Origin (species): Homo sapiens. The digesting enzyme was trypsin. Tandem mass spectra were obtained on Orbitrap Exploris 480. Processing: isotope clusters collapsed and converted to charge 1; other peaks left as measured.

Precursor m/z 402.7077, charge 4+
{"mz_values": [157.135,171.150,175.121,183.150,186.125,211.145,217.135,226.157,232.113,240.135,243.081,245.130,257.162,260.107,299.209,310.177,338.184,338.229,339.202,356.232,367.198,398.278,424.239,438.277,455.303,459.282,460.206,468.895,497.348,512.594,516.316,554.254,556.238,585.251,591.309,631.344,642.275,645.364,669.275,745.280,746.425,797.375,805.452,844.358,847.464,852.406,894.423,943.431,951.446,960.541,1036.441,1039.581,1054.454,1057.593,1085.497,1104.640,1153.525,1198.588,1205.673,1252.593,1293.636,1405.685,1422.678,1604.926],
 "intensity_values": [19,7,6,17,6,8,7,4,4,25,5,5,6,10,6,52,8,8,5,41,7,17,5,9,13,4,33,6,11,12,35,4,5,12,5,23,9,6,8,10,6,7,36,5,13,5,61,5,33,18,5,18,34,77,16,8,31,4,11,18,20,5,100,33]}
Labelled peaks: y2 310.177 | y4 554.254 | y5 669.275 | y6 797.375 | y7 894.423 | y8 1054.454 | y9 1153.525 | y10 1252.593 | b1 186.125 | b2 257.162 | b3 356.232 | b4 455.303 | y8-H2O 1036.441 | b2-NH3 240.135 | b3-NH3 339.202 | b4-NH3 438.277 | internal PK 226.157 | internal VC(+57.02)-CO 232.113 | internal VC(+57.02) 260.107 | internal PKDED 585.251
Candidate: (+57.02)-KAVVVC(+57.02)PKDEDYK
Posterior probability: 80%
Other contenders: K(+57.02)AVVVC(+57.02)PKDEDYK - 10%
The site of the modification is ambiguous.
Organism: Homo sapiens